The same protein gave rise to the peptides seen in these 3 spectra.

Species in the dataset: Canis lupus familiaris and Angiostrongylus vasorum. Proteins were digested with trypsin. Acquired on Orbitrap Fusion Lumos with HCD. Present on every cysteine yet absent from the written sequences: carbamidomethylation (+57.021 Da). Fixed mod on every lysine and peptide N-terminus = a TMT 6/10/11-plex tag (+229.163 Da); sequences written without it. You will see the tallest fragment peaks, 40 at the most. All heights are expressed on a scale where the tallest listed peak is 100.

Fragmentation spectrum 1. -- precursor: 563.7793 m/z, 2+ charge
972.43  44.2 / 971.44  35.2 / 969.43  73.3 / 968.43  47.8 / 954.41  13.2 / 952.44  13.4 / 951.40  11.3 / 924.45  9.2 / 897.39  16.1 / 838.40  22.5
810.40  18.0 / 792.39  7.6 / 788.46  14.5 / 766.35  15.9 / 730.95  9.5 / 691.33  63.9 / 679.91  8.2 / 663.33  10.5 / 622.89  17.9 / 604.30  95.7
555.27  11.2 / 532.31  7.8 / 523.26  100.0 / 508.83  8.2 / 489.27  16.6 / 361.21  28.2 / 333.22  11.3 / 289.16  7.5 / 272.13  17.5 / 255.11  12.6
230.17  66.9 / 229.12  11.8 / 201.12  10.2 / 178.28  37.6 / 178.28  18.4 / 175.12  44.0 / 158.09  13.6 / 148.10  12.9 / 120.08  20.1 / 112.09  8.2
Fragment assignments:
- 112.09: Imm-R-NH3
- 120.08: Imm-F
- 158.09: y1-NH3
- 175.12: y1
- 230.17: tag ion
- 272.13: y2-NH3
- 289.16: y2
- 333.22: a1
- 361.21: b1
- 489.27: b2
- 523.26: y4
- 555.27: p-NH3(2+)
- 604.30: b3
- 663.33: a4
- 691.33: b4
- 766.35: y6
- 810.40: a5
- 838.40: b5
- 924.45: a6
- 952.44: b6
Plausible peptides:
- MQDSFNR (confidence 0.99)

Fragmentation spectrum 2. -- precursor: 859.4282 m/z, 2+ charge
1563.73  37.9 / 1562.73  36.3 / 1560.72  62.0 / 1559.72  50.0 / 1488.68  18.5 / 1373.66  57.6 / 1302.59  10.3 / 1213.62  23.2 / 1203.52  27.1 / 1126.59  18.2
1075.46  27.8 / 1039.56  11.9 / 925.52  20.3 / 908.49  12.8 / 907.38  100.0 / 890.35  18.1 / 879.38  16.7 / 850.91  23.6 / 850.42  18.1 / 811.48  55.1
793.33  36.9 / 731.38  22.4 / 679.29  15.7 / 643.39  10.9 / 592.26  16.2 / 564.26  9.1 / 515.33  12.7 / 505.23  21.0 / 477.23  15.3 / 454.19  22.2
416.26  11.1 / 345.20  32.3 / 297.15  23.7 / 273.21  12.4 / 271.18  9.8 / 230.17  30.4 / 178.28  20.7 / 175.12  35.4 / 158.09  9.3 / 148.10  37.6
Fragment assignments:
- 158.09: y1-NH3
- 175.12: y1
- 230.17: tag ion
- 271.18: y2-NH3
- 297.15: PAQ internal
- 345.20: b1
- 416.26: y3
- 477.23: a2
- 505.23: b2
- 515.33: y4
- 564.26: a3
- 592.26: b3
- 643.39: y5
- 679.29: b4
- 793.33: b5
- 811.48: y7
- 850.42: p-H2O(2+)
- 850.91: p-NH3(2+)
- 879.38: a6
- 890.35: b6-NH3
- 907.38: b6
- 908.49: y8-NH3
- 925.52: y8
- 1039.56: y9
- 1075.46: b8
- 1126.59: y10
- 1203.52: b9
- 1213.62: y11
- 1302.59: b10
- 1373.66: y12
Plausible peptides:
- DCSSNNPAQVQLR (confidence 0.99)

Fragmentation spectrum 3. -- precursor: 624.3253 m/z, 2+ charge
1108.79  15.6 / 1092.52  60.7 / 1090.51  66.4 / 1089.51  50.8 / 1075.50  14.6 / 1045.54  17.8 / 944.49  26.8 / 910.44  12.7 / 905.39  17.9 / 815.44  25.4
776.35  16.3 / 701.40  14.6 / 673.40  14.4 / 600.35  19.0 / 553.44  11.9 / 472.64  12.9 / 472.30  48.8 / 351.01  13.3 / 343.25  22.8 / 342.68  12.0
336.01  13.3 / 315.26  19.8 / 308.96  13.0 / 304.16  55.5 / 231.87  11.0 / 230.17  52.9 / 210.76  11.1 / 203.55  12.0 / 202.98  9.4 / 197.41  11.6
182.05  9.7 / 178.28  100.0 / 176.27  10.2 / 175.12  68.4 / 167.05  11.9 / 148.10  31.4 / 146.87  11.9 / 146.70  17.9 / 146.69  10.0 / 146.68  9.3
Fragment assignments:
- 175.12: y1
- 230.17: tag ion
- 304.16: y2
- 315.26: a1
- 343.25: b1
- 472.30: b2
- 600.35: b3
- 673.40: a4
- 701.40: b4
- 776.35: y6
- 815.44: b5
- 905.39: y7
- 944.49: b6
Plausible peptides:
- IEQTNEER (confidence 0.99)

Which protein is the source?
Clusterin (CLU, P25473, Canis lupus).

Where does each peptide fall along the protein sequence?
IEQTNEER (60-67), MQDSFNR (176-182), DCSSNNPAQVQLR (308-320).

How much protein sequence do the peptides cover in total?
28 of 445 amino acid residues (6%).